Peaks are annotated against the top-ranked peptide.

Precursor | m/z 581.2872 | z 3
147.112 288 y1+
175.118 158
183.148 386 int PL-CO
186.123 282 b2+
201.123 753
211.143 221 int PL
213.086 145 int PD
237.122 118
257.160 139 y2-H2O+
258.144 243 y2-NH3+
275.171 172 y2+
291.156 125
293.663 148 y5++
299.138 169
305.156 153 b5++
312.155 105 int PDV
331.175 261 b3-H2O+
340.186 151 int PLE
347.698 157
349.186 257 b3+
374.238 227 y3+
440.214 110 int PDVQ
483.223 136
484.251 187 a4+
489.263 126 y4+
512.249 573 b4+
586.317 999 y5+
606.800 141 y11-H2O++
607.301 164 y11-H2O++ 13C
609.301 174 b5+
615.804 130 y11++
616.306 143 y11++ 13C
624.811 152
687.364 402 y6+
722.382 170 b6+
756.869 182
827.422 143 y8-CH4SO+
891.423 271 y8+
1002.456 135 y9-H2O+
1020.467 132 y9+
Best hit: GKYYPLEGM(ox)TPDVQK (very high)
PTMs: oxidation on M9; Calculated monoisotopic mass: 1740.8393 Da; Error: +0.3 ppm; Bond coverage: 12 of 14; Order not shown by the fragments: G1-K2, G8-M9

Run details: The protease here was trypsin. The mass spectrometer used was LTQ Orbitrap Velos, with HCD as the fragmentation method.